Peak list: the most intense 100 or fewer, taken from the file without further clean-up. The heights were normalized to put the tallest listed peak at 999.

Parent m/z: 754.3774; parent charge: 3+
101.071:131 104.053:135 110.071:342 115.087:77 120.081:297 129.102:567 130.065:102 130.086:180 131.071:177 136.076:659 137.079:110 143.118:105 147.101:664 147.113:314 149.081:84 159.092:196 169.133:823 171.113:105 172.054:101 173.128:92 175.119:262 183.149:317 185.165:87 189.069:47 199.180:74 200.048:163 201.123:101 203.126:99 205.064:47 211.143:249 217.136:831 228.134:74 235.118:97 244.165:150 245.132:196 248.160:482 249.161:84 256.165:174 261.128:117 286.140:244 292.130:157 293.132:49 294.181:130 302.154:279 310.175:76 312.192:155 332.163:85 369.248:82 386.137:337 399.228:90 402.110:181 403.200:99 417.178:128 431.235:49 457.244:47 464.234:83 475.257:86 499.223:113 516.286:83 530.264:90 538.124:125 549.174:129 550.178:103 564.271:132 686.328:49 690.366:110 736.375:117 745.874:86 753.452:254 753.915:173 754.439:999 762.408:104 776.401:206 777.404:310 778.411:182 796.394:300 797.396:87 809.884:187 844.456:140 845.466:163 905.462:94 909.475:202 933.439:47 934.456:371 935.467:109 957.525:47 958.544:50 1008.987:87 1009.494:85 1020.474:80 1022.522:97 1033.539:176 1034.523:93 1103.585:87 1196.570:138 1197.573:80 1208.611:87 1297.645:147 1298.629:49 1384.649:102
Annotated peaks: 147.113 y1 +K, 248.160 y2 +T, 464.234 y4 +TD, 933.439 y8, 1020.474 y9 +S, 1384.649 y13, 809.884 y15^2 +PH, 1008.987 y19^2, 245.132 b2 +IM, 302.154 b3 +G, 530.264 b5 +LD, 129.102 y1-H2O, 130.086 y1-NH3, 217.136 a2, 286.140 internal GLD, 417.178 internal MGLD, 101.071 immonium Q, 104.053 immonium M, 110.071 immonium H, 120.081 immonium F, 1009.494 y19^2 isotope
Rank 1: IMGLDLPHGGHLSHGFQTDTK, very strong
Modifications: none
Chemical formula: C99H153N29O30S
Error: +2.0 ppm
Explained intensity: 28%
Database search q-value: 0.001
Protein: Serine hydroxymethyltransferase (PCOR1329_LOCUS23463, A0ABN9RSZ7)
Observed mass: 2260.110 Da

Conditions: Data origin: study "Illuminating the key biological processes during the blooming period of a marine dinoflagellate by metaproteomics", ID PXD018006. Species: Prorocentrum donghaiense. Conditions of this sample: material: cells (field phytoplankton); setting: coastal sea, dinoflagellate bloom area; extract: tryptic peptides, high-pH reversed-phase fraction. Protease: trypsin. Setup: Q Exactive HF, HCD.